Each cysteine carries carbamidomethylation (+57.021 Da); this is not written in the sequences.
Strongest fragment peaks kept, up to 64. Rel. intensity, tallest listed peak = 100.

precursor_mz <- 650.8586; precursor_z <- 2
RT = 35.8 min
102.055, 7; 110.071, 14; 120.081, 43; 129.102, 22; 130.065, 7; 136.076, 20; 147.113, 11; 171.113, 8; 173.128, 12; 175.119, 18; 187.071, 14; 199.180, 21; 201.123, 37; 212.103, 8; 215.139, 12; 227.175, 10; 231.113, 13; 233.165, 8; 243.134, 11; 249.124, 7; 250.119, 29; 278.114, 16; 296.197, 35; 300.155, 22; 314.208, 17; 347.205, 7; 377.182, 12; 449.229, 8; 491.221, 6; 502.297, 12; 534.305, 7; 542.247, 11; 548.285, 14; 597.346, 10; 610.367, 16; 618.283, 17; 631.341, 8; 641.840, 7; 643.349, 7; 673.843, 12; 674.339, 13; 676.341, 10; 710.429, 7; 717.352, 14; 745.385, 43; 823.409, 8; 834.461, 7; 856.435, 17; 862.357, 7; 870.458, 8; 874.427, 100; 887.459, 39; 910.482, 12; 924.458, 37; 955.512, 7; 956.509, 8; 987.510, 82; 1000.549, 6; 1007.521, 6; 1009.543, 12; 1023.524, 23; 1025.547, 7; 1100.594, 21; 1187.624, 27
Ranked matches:
- ISIIENEVVER	85%
- ISLIENEVVER	15%
Mods: none
Error: -0.6 ppm
Termini: one end was not made by the enzyme
Peak annotations, taking the likeliest candidate:
102.055, 7 imm. E; 110.071, 14 ?; 120.081, 43 ?; 129.102, 22 ?; 130.065, 7 ?; 136.076, 20 ?; 147.113, 11 ?; 171.113, 8 ?; 173.128, 12 a_2; 175.119, 18 y_1; 187.071, 14 ?; 199.180, 21 ?; 201.123, 37 b_2; 212.103, 8 ?; 215.139, 12 ?; 227.175, 10 ?; 231.113, 13 ?; 233.165, 8 ?; 243.134, 11 ?; 249.124, 7 ?; 250.119, 29 ?; 278.114, 16 ?; 296.197, 35 b_3-18; 300.155, 22 ?; 314.208, 17 b_3; 347.205, 7 ?; 377.182, 12 ?; 449.229, 8 ?; 491.221, 6 ?; 502.297, 12 y_4; 534.305, 7 ?; 542.247, 11 ?; 548.285, 14 ?; 597.346, 10 ?; 610.367, 16 ?; 618.283, 17 ?; 631.341, 8 y_5; 641.840, 7 ?; 643.349, 7 ?; 673.843, 12 ?; 674.339, 13 ?; 676.341, 10 ?; 710.429, 7 ?; 717.352, 14 ?; 745.385, 43 y_6; 823.409, 8 ?; 834.461, 7 ?; 856.435, 17 ?; 862.357, 7 ?; 870.458, 8 ?; 874.427, 100 y_7; 887.459, 39 ?; 910.482, 12 ?; 924.458, 37 ?; 955.512, 7 ?; 956.509, 8 ?; 987.510, 82 y_8; 1000.549, 6 ?; 1007.521, 6 ?; 1009.543, 12 ?; 1023.524, 23 ?; 1025.547, 7 ?; 1100.594, 21 y_9; 1187.624, 27 y_10

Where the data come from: Sample: Prevotella intermedia ATCC 25611 = DSM 20706. Experimental condition: strain: ATCC 25611. Enzyme used for proteolysis: trypsin. Spectrometer: Orbitrap Fusion Lumos.